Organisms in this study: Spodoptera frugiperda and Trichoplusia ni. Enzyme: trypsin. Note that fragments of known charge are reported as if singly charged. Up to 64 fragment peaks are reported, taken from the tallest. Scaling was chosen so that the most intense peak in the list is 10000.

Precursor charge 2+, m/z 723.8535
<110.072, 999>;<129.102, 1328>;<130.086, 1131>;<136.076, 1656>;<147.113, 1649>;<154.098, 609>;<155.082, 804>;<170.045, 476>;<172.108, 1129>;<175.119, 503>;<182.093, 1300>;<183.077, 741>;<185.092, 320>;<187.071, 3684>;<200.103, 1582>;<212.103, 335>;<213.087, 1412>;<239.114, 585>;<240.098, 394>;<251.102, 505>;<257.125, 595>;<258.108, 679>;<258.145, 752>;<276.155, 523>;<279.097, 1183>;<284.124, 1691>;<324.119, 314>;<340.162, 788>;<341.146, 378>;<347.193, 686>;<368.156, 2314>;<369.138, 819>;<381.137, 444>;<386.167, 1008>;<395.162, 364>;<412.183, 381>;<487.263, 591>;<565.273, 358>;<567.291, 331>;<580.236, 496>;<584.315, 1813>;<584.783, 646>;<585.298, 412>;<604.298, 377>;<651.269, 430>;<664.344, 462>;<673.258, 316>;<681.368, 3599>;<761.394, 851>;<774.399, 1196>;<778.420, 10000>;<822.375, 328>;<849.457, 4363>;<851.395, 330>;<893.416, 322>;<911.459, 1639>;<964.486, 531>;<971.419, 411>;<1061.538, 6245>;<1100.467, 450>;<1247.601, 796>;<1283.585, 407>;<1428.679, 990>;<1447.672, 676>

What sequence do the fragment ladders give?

At charge 2+, a precursor m/z of 723.8535 gives a neutral mass of 1445.692 Da.

y ladder, starting at 19.018 for water plus a proton, read from the C-terminus:
y1 175.119: +156.101 = R
y(n) 487.263: +312.144 = a stretch that the mass alone does not identify
y(n) 584.315: +97.052 = P
y(n) 681.368: +97.053 = P
y(n) 778.420: +97.052 = P
y(n) 849.457: +71.037 = A
y(n) 964.486: +115.029 = D
y(n) 1061.538: +97.052 = P
y(n) 1247.601: +186.063 = perhaps W, or A + D, or E + G (order unknown)
How far from the last y ion to MH+? 199.10 = perhaps A + Q (order unknown)

In the b series, reading runs from the N-terminus and begins at a proton (1.007):
b2 200.103: +199.096 = perhaps A + Q (order unknown)
b3 257.125: +57.022 = G
b4 386.167: +129.042 = E

These steps get as far as <199.096>GEPDAPPP<312.144>R, leaving the gaps open.

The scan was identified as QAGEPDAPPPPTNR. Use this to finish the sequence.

QA accounts for the 199.096 gap (calc. 199.096).
PTN accounts for the 312.144 gap (calc. 312.143).
Calculated mass 1445.690 Da; observed 1445.692 Da.

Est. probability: 0.99
Identified fragments:
ion	m/z
a2	172.11
y1	175.12
b2-H2O	182.09
b2-NH3	183.08
internal PD-CO	185.09
internal GE	187.07
b2	200.10
internal PD	213.09
b3-H2O	239.11
b3-NH3	240.10
b3	257.13
internal AGE	258.11
internal GEP	284.12
b4-H2O	368.16
b4-NH3	369.14
b4	386.17
y4	487.26
y5-NH3	567.29
b6-H2O	580.24
y5	584.32
b7-H2O	651.27
y6-NH3	664.34
y6	681.37
y7-NH3	761.39
y7	778.42
y8	849.46
y9	964.49
y10	1061.54
y12	1247.60